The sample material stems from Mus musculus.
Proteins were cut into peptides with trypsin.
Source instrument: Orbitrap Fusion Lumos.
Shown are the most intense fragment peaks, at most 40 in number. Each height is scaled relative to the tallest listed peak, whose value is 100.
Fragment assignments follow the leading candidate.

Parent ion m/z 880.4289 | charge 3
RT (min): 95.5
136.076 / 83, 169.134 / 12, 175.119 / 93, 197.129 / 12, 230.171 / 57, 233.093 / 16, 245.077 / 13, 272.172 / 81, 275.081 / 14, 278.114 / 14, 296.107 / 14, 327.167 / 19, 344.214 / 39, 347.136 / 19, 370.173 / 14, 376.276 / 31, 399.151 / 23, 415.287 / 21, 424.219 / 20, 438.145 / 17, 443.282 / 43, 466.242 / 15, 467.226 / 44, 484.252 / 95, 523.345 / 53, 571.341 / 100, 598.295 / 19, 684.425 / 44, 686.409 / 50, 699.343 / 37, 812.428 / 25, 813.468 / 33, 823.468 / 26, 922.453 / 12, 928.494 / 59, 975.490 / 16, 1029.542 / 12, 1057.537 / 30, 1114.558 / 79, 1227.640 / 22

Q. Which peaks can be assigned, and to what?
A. 136.076 -> imm Y, 175.119 -> y1, 230.171 -> tag ion, 245.077 -> int(ED), 275.081 -> int(NC(cam)), 278.114 -> int(YN), 344.214 -> b1, 370.173 -> y3-NH3, 415.287 -> a2, 438.145 -> int(YNC(cam)), 443.282 -> b2, 466.242 -> y4-H2O, 467.226 -> y4-NH3, 484.252 -> y4, 571.341 -> b3, 598.295 -> y5, 684.425 -> b4, 699.343 -> y6, 812.428 -> y7, 813.468 -> b5, 928.494 -> b6, 975.490 -> y8, 1029.542 -> a7, 1057.537 -> b7, 1114.558 -> b8, 1227.640 -> b9

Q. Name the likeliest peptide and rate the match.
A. (tmt)-NVQLEDEGIYNC(cam)YITNPPDR
P(correct): 0.99
Runners-up: none in contention

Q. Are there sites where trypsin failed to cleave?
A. The peptide contains none.

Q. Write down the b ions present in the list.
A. b1, b2, b3, b4, b5, b6, b7, b8 and b9.